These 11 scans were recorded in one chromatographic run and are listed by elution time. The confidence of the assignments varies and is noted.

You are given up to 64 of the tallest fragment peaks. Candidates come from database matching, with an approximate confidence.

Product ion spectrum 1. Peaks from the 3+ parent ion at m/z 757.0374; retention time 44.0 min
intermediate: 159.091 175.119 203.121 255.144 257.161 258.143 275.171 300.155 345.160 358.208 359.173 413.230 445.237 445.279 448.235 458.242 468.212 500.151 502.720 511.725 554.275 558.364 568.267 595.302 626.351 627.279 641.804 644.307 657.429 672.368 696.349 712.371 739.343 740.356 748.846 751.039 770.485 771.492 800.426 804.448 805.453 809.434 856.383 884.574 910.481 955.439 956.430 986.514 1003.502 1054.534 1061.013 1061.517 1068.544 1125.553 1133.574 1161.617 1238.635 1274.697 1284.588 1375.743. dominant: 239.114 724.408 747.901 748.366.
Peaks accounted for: 358.208 is y3 +PNK | 445.237 is y4 +S | 672.368 is y6 +NL | 800.426 is y7 +Q | 986.514 is y8 +W | 1133.574 is y9 +F | 1003.502 is y18 2+ | 1061.013 is y19 2+ +N(+0.98) | 468.212 is b9 2+ | 511.725 is b10 2+ +S | 568.267 is b11 2+ +I | 641.804 is b12 2+ +F | 502.720 is b10-H2O 2+ | 159.091 is W immonium | 1061.517 is y19 2+ 13C
Top hit: FN(+0.98)GGGHLNHSIFWQNLSPNK selected as M+1
Estimated probability: 80%
Runners-up: none close

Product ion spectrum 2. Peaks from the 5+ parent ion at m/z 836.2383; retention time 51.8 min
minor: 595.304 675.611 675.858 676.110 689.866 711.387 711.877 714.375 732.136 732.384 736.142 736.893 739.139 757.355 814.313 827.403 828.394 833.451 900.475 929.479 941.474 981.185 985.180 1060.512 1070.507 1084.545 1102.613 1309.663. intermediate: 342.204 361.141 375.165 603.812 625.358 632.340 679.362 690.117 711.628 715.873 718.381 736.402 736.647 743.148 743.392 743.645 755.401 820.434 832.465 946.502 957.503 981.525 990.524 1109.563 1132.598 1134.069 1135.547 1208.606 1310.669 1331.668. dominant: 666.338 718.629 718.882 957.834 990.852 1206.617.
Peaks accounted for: 632.340 is y5 | 832.465 is y7 +IS | 946.502 is y8 +N | 1109.563 is y9 +Y | 1206.617 is y10 +P | 603.812 is y10 2+ | 625.358 is b11 2+ | 900.475 is b25 3+ | 957.503 is b27 3+ +GN | 990.524 is b28 3+ +V | 929.479 is y8-NH3 | 595.304 is y10-NH3 2+ | 375.165 is internal-PYN | 957.834 is b27 3+ 13C | 990.852 is b28 3+ 13C
Top hit: SPNFQKPKPPKPGQVAAHFTLGHYAGNVPYNISGWLEK selected as M+2
Estimated probability: 35%
Runners-up: SPNFQKPKPPKPGQVAAHFTLGHYAGN(+0.98)VPYNISGWLEK selected as M+1 - 15%

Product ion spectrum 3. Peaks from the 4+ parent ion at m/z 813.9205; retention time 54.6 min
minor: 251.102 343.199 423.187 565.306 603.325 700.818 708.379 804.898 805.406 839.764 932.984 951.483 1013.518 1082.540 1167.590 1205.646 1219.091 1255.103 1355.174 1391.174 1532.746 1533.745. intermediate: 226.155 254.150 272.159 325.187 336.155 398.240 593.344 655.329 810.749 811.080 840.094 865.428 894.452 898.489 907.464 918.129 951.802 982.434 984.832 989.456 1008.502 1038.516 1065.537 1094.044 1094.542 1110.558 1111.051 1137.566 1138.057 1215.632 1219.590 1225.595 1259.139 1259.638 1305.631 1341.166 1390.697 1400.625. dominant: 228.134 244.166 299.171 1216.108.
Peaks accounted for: 244.166 is y2 +PK | 898.489 is y8 | 1013.518 is y9 +D | 1225.595 is y11 +PD | 1038.516 is y18 2+ | 1110.558 is y20 2+ +GS | 1215.632 is y22 2+ +PL | 810.749 is y22 3+ | 1259.139 is y23 2+ +S | 839.764 is y23 3+ | 951.483 is y26 3+ +TAY | 228.134 is b2 +NI | 299.171 is b3 +A | 398.240 is b4 +V | 226.155 is y2-H2O | 1167.590 is b22-H2O 2+ | 1216.108 is b23-H2O 2+ | 251.102 is internal-YS | 254.150 is internal-AVT-H2O | 272.159 is internal-AVT | 336.155 is internal-TAY | 343.199 is internal-AVTA | 423.187 is internal-TAYS | 655.329 is internal-PVLTED | 811.080 is y22 3+ 13C | 840.094 is y23 3+ 13C | 1111.051 is y20 2+ 13C | 1259.638 is y23 2+ 13C
Top hit: NIAVTAYSPLGSPDRPWAKPDDPVLTEDPK selected as M+3
Estimated probability: 90%
Runners-up: none close

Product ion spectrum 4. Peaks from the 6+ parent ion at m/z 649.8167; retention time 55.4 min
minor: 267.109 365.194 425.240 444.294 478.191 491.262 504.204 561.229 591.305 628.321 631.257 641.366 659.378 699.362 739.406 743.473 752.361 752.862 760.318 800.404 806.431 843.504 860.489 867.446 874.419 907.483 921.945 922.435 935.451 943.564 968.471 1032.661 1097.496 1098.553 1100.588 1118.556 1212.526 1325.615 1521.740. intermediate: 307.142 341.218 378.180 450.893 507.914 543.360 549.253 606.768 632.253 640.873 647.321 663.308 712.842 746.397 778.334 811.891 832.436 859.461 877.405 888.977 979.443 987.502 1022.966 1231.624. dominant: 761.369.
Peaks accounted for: 307.142 is y2 +C(+57.02)K | 378.180 is y3 +A | 491.262 is y4 +I | 628.321 is y5 +H | 699.362 is y6 +A | 800.404 is y7 +T | 1097.496 is y9 +C(+57.02)H | 549.253 is y9 2+ | 1212.526 is y10 +D | 606.768 is y10 2+ | 1325.615 is y11 +L | 663.308 is y11 2+ | 712.842 is y12 2+ +V | 1521.740 is y13 +P | 761.369 is y13 2+ | 507.914 is y13 3+ | 811.891 is y14 2+ +T | 921.945 is y16 2+ +GY | 979.443 is y17 2+ +N(+0.98) | 1022.966 is y18 2+ +S | 935.451 is y25 3+ | 968.471 is y26 3+ +V | 478.191 is b5 | 778.334 is b8 +TAQ | 877.405 is b9 +V | 752.361 is y13-H2O 2+ | 752.862 is y13-NH3 2+ | 561.229 is b6-H2O | 760.318 is b8-H2O | 341.218 is internal-QVI | 365.194 is internal-LNH | 425.240 is internal-PVLD
Top hit: GASDFTAQVIVLNHPGQISN(+0.98)GYTPVLDC(+57.02)HTAHIAC(+57.02)K selected as M+1
Estimated probability: 90%
Runners-up: none close

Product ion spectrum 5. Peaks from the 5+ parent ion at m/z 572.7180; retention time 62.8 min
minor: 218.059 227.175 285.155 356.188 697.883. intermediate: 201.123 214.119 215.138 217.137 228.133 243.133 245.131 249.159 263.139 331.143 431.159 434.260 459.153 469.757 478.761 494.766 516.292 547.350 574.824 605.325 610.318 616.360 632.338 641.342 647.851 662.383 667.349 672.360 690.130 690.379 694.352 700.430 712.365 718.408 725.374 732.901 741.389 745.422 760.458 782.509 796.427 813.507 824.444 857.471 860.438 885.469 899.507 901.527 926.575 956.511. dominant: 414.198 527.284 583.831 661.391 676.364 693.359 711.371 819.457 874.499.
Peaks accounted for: 605.325 is y5 | 718.408 is y6 +L | 819.457 is y7 +T | 956.511 is y8 +H | 478.761 is y8 2+ | 583.831 is y10 2+ +PL | 641.342 is y11 2+ +D | 697.883 is y12 2+ +I | 647.851 is b12 2+ | 676.364 is b13 2+ +G | 732.901 is b14 2+ +L | 469.757 is y8-H2O 2+ | 574.824 is y10-H2O 2+ | 632.338 is y11-H2O 2+ | 745.422 is y13-H2O 2+ | 667.349 is b13-H2O 2+
Top hit: TGISHMSLRPTLGLIDPLHTLTLSER selected as M+1
Estimated probability: 90%
Runners-up: none close

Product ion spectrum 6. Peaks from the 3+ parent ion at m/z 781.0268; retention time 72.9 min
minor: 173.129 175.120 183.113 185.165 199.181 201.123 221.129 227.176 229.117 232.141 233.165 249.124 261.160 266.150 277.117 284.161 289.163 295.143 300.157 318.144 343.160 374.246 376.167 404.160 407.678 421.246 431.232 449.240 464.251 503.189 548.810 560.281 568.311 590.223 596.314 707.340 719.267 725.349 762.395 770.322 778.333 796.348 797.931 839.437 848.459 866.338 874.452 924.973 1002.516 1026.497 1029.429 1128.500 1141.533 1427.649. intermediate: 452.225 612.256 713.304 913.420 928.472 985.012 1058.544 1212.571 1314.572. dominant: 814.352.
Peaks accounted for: 175.120 is y1 +R | 232.141 is y2 +G | 289.163 is y3 +G | 452.225 is y4 +Y | 612.256 is y5 +C(+57.02) | 713.304 is y6 +T | 814.352 is y7 +T | 407.678 is y7 2+ | 913.420 is y8 +V | 1026.497 is y9 +L | 1141.533 is y10 +D | 1212.571 is y11 +A | 201.123 is b2 +LS | 449.240 is b4 +TF | 596.314 is b5 +F | 725.349 is b6 +E | 1029.429 is b9 +SC(+57.02)G | 1128.500 is b10 +V | 1314.572 is b12 +AD | 1427.649 is b13 +L | 796.348 is y7-H2O | 183.113 is b2-H2O | 284.161 is b3-H2O | 431.232 is b4-H2O | 707.340 is b6-H2O | 173.129 is a2 | 421.246 is a4 | 568.311 is a5 | 221.129 is internal-TF-CO | 229.117 is internal-DL | 249.124 is internal-TF | 277.117 is internal-FE | 295.143 is internal-FF | 300.157 is internal-ADL | 343.160 is internal-GVAD | 404.160 is internal-SC(+57.02)GV
Top hit: LSTFFESC(+57.02)GVADLVTTC(+57.02)YGGR selected as M+1
Estimated probability: 99%
Runners-up: none close

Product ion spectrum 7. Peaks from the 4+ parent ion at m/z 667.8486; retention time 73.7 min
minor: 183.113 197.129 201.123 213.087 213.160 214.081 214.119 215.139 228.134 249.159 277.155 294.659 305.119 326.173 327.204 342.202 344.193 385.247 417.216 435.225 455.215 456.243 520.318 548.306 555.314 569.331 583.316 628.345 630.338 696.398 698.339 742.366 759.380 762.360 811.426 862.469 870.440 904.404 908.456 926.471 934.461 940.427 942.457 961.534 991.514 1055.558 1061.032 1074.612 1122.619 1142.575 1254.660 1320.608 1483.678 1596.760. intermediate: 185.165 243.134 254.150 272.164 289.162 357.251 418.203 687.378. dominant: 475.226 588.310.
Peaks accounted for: 289.162 is y3 +GGR | 418.203 is y4 +E | 475.226 is y5 +G | 588.310 is y6 +L | 294.659 is y6 2+ | 687.378 is y7 +V | 344.193 is y7 2+ | 1254.660 is y12 | 201.123 is b2 +LS | 272.164 is b3 +A | 385.247 is b4 +I | 548.306 is b5 +Y | 926.471 is b9 | 934.461 is b17 2+ | 183.113 is b2-H2O | 254.150 is b3-H2O | 908.456 is b9-H2O | 357.251 is a4 | 185.165 is internal-IV-CO | 213.160 is internal-IV | 215.139 is internal-EI-CO | 243.134 is internal-EI | 249.159 is internal-IY-CO | 277.155 is internal-IY | 326.173 is internal-PID | 342.202 is internal-EIV | 435.225 is internal-SAIY | 455.215 is internal-PIDE
Top hit: LSAIYGGTYMLDKPIDEIVLGEGGR selected as M+1
Estimated probability: 99%
Runners-up: none close

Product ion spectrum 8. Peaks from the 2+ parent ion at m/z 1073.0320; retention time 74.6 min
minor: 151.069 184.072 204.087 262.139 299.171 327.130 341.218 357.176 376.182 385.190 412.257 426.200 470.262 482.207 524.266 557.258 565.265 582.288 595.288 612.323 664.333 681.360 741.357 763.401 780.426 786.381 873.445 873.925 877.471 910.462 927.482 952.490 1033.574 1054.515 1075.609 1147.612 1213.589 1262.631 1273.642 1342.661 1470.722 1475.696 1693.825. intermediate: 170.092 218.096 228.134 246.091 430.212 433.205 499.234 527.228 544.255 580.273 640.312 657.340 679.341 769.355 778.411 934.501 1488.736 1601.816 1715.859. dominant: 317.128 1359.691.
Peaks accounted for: 262.139 is y2 +DK | 376.182 is y3 +N | 433.205 is y4 +G | 580.273 is y5 +F | 679.341 is y6 +V | 778.411 is y7 +V | 877.471 is y8 +V | 934.501 is y9 +G | 1033.574 is y10 +V | 1147.612 is y11 +N | 1262.631 is y12 +D | 1359.691 is y13 +P | 1488.736 is y14 +E | 1601.816 is y15 +L | 1715.859 is y16 +N | 246.091 is b2 +(+57.02)-GM | 317.128 is b3 +A | 430.212 is b4 +L | 544.255 is b5 +N | 657.340 is b6 +L | 786.381 is b7 +E | 1342.661 is y13-NH3 | 1470.722 is y14-H2O | 527.228 is b5-NH3 | 640.312 is b6-NH3 | 769.355 is b7-NH3 | 218.096 is a2 | 228.134 is internal-LN | 299.171 is internal-ALN | 327.130 is internal-PDN | 341.218 is internal-LNL | 357.176 is internal-NLE | 412.257 is internal-ALNL | 426.200 is internal-PDNV | 470.262 is internal-LNLE | 582.288 is internal-PDNVGV
Top hit: (+57.02)-GMALNLEPDNVGVVVFGNDK
Estimated probability: 70%
Runners-up: none close

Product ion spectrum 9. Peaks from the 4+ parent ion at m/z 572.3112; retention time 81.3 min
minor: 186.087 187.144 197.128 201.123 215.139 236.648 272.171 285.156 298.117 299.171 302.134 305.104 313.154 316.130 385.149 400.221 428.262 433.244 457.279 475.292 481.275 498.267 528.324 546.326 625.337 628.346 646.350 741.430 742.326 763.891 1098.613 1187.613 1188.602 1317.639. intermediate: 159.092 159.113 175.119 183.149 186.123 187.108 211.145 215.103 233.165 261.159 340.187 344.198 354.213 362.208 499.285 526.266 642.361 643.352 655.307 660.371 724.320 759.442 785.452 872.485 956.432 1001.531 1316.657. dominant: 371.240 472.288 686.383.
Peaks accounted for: 175.119 is y1 +R | 371.240 is y3 +PV | 186.123 is y3 2+ | 472.288 is y4 +T | 236.648 is y4 2+ | 686.383 is y6 +DV | 785.452 is y7 +V | 872.485 is y8 +S | 1001.531 is y9 +E | 1187.613 is y10 +W | 1316.657 is y11 +E | 763.891 is y13 2+ +PI | 261.159 is b2 +IF | 362.208 is b3 +T | 475.292 is b4 +I | 546.326 is b5 +A | 660.371 is b6 +N | 759.442 is b7 +V | 1098.613 is b10 +PIE | 354.213 is y3-NH3 | 344.198 is b3-H2O | 457.279 is b4-H2O | 528.324 is b5-H2O | 642.361 is b6-H2O | 741.430 is b7-H2O | 233.165 is a2 | 159.113 is internal-SV-CO | 183.149 is internal-PI-CO | 186.087 is internal-AN | 187.108 is internal-SV | 187.144 is internal-TI-CO | 197.128 is internal-VP | 201.123 is internal-VT | 211.145 is internal-PI | 215.103 is internal-VD | 215.139 is internal-TI | 285.156 is internal-ANV | 298.117 is internal-EW-H2O | 299.171 is internal-IAN | 302.134 is internal-SVD | 316.130 is internal-EW | 340.187 is internal-PIE | 400.221 is internal-TIAN | 433.244 is internal-FTIA | 526.266 is internal-PIEW | 655.307 is internal-PIEWE | 159.092 is W immonium
Top hit: IFTIANVPIEWESVDVTPVR selected as M+1
Estimated probability: 99%
Runners-up: none close

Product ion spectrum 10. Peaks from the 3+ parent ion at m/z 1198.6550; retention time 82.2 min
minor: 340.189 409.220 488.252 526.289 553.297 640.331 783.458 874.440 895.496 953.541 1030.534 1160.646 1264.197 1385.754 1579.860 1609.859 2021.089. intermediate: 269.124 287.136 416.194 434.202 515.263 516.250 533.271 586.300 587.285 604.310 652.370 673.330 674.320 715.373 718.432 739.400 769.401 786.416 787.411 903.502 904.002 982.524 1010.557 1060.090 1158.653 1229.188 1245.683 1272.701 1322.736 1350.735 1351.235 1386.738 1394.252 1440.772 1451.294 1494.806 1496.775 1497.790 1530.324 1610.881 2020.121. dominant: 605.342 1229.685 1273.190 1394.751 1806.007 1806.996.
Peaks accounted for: 409.220 is y3 +FSR | 605.342 is y5 +PV | 718.432 is y6 +I | 1158.653 is y10 | 1245.683 is y11 +S | 1496.775 is y14 +GGH | 1609.859 is y15 +I | 1806.007 is y17 +PV | 903.502 is y17 2+ | 2020.121 is y19 +N(+0.98)V | 1010.557 is y19 2+ | 1060.090 is y20 2+ +V | 1229.685 is y23 2+ +PLE | 1273.190 is y24 2+ +S | 1322.736 is y25 2+ +V | 1351.235 is y26 2+ +G | 1394.751 is y27 2+ +S | 1451.294 is y28 2+ +L | 1494.806 is y29 2+ +S | 1530.324 is y30 2+ +A | 1579.860 is y31 2+ +V | 287.136 is b3 +ANT | 434.202 is b4 +F | 533.271 is b5 +V | 604.310 is b6 +A | 1264.197 is y24-H2O 2+ | 1385.754 is y27-H2O 2+ | 269.124 is b3-H2O | 416.194 is b4-H2O | 515.263 is b5-H2O | 516.250 is b5-NH3 | 586.300 is b6-H2O | 587.285 is b6-NH3 | 673.330 is b7-H2O | 674.320 is b7-NH3 | 786.416 is b8-H2O | 787.411 is b8-NH3 | 874.440 is b9-NH3 | 1030.534 is b11-NH3 | 340.189 is internal-PLE | 904.002 is y17 2+ 13C | 1497.790 is y14 13C | 1806.996 is y17 13C
Top hit: ANTFVASLSGVSPLEVN(+0.98)VPVIGGHSPETIIPVFSR selected as M+2
Estimated probability: 90%
Runners-up: none close

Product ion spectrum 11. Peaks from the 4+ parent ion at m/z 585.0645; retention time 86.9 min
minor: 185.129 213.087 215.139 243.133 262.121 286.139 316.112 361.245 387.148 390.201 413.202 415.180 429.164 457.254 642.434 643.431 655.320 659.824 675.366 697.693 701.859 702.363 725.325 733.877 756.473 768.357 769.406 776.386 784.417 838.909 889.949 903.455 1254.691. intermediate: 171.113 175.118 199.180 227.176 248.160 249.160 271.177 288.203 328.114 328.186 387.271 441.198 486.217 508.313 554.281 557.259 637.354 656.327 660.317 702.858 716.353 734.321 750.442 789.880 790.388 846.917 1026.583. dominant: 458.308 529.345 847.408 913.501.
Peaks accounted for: 248.160 is y2 +TK | 361.245 is y3 +L | 508.313 is y4 +F | 637.354 is y5 +E | 750.442 is y6 +L | 913.501 is y7 +Y | 457.254 is y7 2+ | 1026.583 is y8 +L | 1254.691 is y10 +DL | 784.417 is y13 2+ +TPD | 171.113 is b2 +AV | 656.327 is b7 | 769.406 is b8 +L | 286.139 is internal-VGE | 316.112 is internal-GEE | 328.114 is internal-PDD | 387.148 is internal-GEEA | 390.201 is internal-LEF | 415.180 is internal-VGEE | 429.164 is internal-TPDD | 441.198 is internal-PDDL | 554.281 is internal-PDDLL
Top hit: AVVGEEALTPDDLLYLEFLTK selected as M+1
Estimated probability: 99%
Runners-up: none close

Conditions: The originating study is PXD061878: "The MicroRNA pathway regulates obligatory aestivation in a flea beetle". Source species: Psylliodes chrysocephalus. Sample details: material: whole body, adult females (pool of 4). Digestion was done with trypsin. Run on Q Exactive, fragmented with HCD.